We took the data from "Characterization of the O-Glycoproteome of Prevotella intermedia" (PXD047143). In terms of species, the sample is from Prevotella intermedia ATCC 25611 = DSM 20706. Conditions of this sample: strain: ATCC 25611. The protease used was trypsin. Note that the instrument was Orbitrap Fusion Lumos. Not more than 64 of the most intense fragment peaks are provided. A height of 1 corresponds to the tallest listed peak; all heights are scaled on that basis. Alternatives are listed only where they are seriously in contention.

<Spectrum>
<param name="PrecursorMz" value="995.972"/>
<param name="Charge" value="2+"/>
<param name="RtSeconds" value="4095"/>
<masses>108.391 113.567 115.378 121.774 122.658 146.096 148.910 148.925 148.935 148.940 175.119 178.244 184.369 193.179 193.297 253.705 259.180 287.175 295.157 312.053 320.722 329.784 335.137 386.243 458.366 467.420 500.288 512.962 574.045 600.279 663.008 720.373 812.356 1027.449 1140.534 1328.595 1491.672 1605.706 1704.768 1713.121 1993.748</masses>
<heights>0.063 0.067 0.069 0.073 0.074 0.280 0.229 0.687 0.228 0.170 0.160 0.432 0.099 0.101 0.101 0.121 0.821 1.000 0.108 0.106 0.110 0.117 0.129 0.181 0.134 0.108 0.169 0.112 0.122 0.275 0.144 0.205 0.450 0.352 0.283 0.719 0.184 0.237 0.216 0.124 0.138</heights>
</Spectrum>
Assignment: [+26.0157]-LFVNYGMLSQPDFYDR
Assignment confidence: probable, 85%
Other possibilities: none of these (outside chance, 15%)
Order not fixed by the main ion series: L1-F2, S9-Q10, P11-D12, F13-D15
Peak identities:
  175.119 y1 +R
  600.279 y4 +FYD
  812.356 y6 +PD
  1027.449 y8 +SQ
  1140.534 y9 +L
  1328.595 y11 +GM
  1491.672 y12 +Y
  1605.706 y13 +N
  1704.768 y14 +V
  287.175 b2 +[+26.0157]-LF
  386.243 b3 +V
  500.288 b4 +N
  720.373 b6 +YG
  259.180 a2
  335.137 internal NYG